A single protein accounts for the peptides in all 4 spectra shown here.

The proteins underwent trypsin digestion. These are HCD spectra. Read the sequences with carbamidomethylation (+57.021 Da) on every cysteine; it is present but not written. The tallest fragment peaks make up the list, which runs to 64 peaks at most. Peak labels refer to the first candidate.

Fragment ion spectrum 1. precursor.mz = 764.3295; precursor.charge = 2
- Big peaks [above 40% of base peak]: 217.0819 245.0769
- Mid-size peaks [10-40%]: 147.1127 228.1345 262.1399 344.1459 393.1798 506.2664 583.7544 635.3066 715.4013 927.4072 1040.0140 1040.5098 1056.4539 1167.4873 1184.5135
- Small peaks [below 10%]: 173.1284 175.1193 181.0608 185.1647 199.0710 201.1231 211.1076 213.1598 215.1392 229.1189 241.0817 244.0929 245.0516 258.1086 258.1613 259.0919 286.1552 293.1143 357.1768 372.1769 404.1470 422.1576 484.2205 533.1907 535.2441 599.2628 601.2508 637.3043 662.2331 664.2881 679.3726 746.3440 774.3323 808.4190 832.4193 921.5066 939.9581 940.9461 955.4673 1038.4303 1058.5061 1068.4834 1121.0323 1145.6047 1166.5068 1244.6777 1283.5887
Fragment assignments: 147.1127 -> y(1) +K, 262.1399 -> y(2) +D, 393.1798 -> y(3) +M, 506.2664 -> y(4) +L, 635.3066 -> y(5) +E, 927.4072 -> y(7) +YE, 1056.4539 -> y(8) +E, 1184.5135 -> y(9) +Q, 1283.5887 -> y(10) +V, 245.0769 -> b(2) +DE, 344.1459 -> b(3) +V, 601.2508 -> b(5) +QE, 746.3440 -> y(6)-H2O, 1166.5068 -> y(9)-H2O, 1167.4873 -> y(9)-NH3, 583.7544 -> y(9)-H2O++, 217.0819 -> a(2), 201.1231 -> int EV-CO, 211.1076 -> int EV-H2O, 228.1345 -> int VQ, 229.1189 -> int EV, 241.0817 -> int EE-H2O, 258.1086 -> int QE, 259.0919 -> int EE, 293.1143 -> int EY, 357.1768 -> int EVQ, 372.1769 -> int EEL, 404.1470 -> int EYE-H2O, 422.1576 -> int EYE
Candidates:
- DEVQEYEELMDK (99%)

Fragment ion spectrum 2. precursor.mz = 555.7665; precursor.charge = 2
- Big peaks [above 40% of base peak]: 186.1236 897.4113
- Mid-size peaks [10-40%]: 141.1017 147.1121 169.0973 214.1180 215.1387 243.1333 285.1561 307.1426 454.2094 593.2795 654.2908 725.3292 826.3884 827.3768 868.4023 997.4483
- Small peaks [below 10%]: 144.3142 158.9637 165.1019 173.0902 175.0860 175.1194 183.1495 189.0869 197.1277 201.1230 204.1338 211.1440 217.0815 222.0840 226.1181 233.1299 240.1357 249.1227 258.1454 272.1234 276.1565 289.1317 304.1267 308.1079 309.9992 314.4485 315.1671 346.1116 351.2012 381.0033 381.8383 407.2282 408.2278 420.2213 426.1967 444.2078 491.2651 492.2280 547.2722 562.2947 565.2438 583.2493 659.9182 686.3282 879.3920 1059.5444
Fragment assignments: 147.1121 -> y(1) +K, 307.1426 -> y(2) +C, 454.2094 -> y(3) +F, 583.2493 -> y(4) +E, 654.2908 -> y(5) +A, 725.3292 -> y(6) +A, 826.3884 -> y(7) +T, 897.4113 -> y(8) +A, 214.1180 -> b(2) +NV, 285.1561 -> b(3) +A, 289.1317 -> y(2)-H2O, 565.2438 -> y(4)-H2O, 879.3920 -> y(8)-H2O, 186.1236 -> a(2), 173.0902 -> int AT, 272.1234 -> int AAE, 308.1079 -> int FC, 315.1671 -> int ATAA
Candidates:
- NVATAAEFCK (99%)

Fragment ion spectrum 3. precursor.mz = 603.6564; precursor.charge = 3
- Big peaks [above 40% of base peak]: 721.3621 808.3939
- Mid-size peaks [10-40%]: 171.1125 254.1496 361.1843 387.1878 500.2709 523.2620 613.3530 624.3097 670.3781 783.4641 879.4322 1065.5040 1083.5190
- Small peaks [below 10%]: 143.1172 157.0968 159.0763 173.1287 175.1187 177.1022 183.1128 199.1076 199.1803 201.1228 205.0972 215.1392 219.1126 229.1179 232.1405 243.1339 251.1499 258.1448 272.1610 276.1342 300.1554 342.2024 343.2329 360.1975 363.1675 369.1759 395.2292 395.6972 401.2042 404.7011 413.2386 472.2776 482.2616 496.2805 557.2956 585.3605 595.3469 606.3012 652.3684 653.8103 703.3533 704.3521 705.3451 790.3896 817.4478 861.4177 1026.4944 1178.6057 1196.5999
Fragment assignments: 175.1187 -> y(1) +R, 232.1405 -> y(2) +G, 360.1975 -> y(3) +Q, 523.2620 -> y(4) +Y, 624.3097 -> y(5) +T, 721.3621 -> y(6) +P, 361.1843 -> y(6)++, 808.3939 -> y(7) +S, 404.7011 -> y(7)++, 879.4322 -> y(8) +A, 1026.4944 -> y(9) +F, 1083.5190 -> y(10) +G, 1196.5999 -> y(11) +I, 201.1228 -> b(2) +IS, 272.1610 -> b(3) +A, 500.2709 -> b(5) +VE, 613.3530 -> b(6) +I, 783.4641 -> b(8) +IG, 606.3012 -> y(5)-H2O, 703.3533 -> y(6)-H2O, 790.3896 -> y(7)-H2O, 395.6972 -> y(7)-H2O++, 861.4177 -> y(8)-H2O, 1065.5040 -> y(10)-H2O, 183.1128 -> b(2)-H2O, 254.1496 -> b(3)-H2O, 482.2616 -> b(5)-H2O, 595.3469 -> b(6)-H2O, 173.1287 -> a(2), 472.2776 -> a(5), 585.3605 -> a(6), 143.1172 -> int AV-CO, 159.0763 -> int SA, 171.1125 -> int AV, 177.1022 -> int GF-CO, 199.1076 -> int PT, 205.0972 -> int GF, 215.1392 -> int EI-CO, 219.1126 -> int FA, 229.1179 -> int VE, 243.1339 -> int EI, 258.1448 -> int SAV, 276.1342 -> int GFA, 300.1554 -> int AVE, 342.2024 -> int VEI, 363.1675 -> int GFAS, 387.1878 -> int SAVE, 413.2386 -> int AVEI
Candidates:
- ISAVEIIGFASPTYQGR (99%)

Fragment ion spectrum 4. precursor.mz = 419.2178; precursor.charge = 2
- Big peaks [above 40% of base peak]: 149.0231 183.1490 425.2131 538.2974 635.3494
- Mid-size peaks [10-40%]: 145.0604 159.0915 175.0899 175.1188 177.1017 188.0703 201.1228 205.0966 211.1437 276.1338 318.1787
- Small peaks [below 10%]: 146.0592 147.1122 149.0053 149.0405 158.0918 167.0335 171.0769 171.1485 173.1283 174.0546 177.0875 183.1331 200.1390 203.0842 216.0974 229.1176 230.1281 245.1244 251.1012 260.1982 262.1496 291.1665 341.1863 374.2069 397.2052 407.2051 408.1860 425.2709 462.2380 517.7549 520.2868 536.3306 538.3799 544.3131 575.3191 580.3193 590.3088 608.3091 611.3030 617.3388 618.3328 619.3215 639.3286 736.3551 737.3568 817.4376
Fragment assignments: 175.1188 -> y(1) +R, 262.1496 -> y(2) +S, 425.2131 -> y(3) +Y, 538.2974 -> y(4) +I, 635.3494 -> y(5) +P, 318.1787 -> y(5)++, 203.0842 -> b(2) +AM, 158.0918 -> y(1)-NH3, 245.1244 -> y(2)-NH3, 407.2051 -> y(3)-H2O, 408.1860 -> y(3)-NH3, 520.2868 -> y(4)-H2O, 617.3388 -> y(5)-H2O, 175.0899 -> a(2), 183.1490 -> int PI-CO, 211.1437 -> int PI, 251.1012 -> int YS, 374.2069 -> int PIY
Candidates:
- AMPIYSR (99%)

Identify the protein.
Microtubule-binding protein (B9G79_12885, A0A1Z3NAC3, Bdellovibrio bacteriovorus).

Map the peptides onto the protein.
DEVQEYEELMDK (85-96), AMPIYSR (402-408), ISAVEIIGFASPTYQGR (420-436), NVATAAEFCK (504-513).

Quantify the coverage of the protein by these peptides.
9% coverage, from 46 of 533 residues.